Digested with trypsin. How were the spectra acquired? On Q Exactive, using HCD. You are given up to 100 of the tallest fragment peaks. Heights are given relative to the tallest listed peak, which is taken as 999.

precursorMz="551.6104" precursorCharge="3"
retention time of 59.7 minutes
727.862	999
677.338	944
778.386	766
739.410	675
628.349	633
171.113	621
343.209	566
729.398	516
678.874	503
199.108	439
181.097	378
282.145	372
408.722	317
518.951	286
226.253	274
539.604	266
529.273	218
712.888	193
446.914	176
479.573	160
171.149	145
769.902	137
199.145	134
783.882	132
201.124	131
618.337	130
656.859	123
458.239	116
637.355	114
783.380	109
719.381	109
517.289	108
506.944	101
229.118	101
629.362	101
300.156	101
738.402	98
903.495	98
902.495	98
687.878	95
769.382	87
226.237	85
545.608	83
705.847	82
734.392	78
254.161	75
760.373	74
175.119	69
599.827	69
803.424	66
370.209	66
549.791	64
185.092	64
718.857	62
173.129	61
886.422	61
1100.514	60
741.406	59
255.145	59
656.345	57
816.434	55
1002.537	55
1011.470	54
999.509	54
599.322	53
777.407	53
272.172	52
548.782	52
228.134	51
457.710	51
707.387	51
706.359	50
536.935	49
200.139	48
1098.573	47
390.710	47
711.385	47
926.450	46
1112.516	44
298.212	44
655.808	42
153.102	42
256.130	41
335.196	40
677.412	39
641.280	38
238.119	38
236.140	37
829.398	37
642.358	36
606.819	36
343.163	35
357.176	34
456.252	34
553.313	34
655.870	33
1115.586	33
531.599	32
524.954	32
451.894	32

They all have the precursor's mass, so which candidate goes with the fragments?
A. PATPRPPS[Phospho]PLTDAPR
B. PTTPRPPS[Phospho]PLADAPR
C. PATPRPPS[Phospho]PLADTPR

B - PTTPRPPS[Phospho]PLADAPR. Tally of matched b and y ions: 6 for A, 18 for B and 3 for C.

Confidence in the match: 99%
Peak labels:
* 171.113 = a2
* 175.119 = y1
* 181.097 = b2-H2O
* 199.108 = b2
* 254.161 = y2-H2O
* 255.145 = y2-NH3
* 272.172 = y2
* 282.145 = b3-H2O
* 300.156 = b3
* 343.209 = y3
* 370.209 = y7++
* 408.722 = b8-H3PO4++
* 451.894 = y12+++
* 457.710 = b8++
* 458.239 = y4
* 518.951 = parent-H3PO4+++
* 529.273 = y5
* 545.608 = parent-H2O+++
* 553.313 = b5
* 606.819 = b12-H3PO4++
* 628.349 = y12-H3PO4++
* 642.358 = y6
* 655.808 = b12++
* 677.338 = y12++
* 678.874 = y13-H3PO4++
* 718.857 = y13-H2O++
* 727.862 = y13++
* 729.398 = b7-H2O
* 739.410 = y7
* 769.382 = y14-H2O++
* 778.386 = y14++
* 816.434 = b8-H3PO4
* 1002.537 = y10-H3PO4
* 1011.470 = b9
* 1100.514 = y10